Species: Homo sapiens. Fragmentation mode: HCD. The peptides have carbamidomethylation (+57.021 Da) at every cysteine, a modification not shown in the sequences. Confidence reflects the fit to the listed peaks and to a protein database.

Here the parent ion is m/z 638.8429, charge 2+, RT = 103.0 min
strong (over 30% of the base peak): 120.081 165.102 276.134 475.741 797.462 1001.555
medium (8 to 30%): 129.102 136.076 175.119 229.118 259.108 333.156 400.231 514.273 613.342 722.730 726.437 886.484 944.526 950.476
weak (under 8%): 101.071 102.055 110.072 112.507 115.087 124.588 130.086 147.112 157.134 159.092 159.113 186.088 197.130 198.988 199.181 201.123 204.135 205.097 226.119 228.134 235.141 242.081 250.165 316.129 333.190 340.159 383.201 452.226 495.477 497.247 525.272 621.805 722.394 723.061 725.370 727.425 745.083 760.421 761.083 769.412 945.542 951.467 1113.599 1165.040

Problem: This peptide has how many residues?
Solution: Residues: 11.

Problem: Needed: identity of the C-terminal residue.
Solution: It is arginine (R).

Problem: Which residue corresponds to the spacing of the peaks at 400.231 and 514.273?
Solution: The separation is 114.042, consistent with asparagine (N) at residue mass 114.043.

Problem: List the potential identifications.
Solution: {"FQGFALVNPQR": "99%"}

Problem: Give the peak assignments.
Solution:
m/z 120.081: imm. F
m/z 1001.555: y9+
m/z 276.134: b2+
m/z 797.462: y7+
m/z 514.273: y4+
m/z 333.156: b3+
m/z 613.342: y5+
m/z 400.231: y3+
m/z 259.108: b2-NH3+
m/z 175.119: y1+
m/z 944.526: y8+
m/z 316.129: b3-NH3+
m/z 497.247: y4-NH3+
m/z 383.201: y3-NH3+
m/z 101.071: imm. Q
m/z 226.119: PQ internal
m/z 186.088: QG internal
m/z 205.097: GF internal
m/z 340.159: NPQ internal

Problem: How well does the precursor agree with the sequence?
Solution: The error is -0.9 ppm, given a calculated m/z of 638.8435.